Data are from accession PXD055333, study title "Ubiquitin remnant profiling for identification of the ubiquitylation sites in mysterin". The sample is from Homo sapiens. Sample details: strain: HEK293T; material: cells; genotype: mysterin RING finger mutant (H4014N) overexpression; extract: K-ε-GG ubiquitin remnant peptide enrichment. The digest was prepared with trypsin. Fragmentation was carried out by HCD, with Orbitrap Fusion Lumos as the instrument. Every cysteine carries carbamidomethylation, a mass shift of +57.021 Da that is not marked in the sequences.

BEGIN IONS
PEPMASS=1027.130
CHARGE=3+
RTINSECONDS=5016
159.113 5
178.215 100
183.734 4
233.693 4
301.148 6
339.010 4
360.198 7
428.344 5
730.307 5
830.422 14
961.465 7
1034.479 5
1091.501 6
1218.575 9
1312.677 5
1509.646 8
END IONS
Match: SVNLDQWTQEQIQCMQEMGNGK[+114.0429]ANR
Confidence: high
Runners-up: -
PTMs: a diglycine remnant of ubiquitin on K22; Molecular formula: C124H199N41O45S3; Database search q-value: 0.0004; Protein match: Stromal membrane-associated protein 2 (SMAP2, Q8WU79); Location: 67-91; Protein's organism: Homo sapiens; Stretches of unproven order: S1-N3, L4-Q13, C14-M15, Q16-E17, G19-K22, A23-R25
Annotation:
a2 159.11
b3 301.15
y3 360.20
y7 830.42
y8 961.47
y10 1218.58
y12 1509.65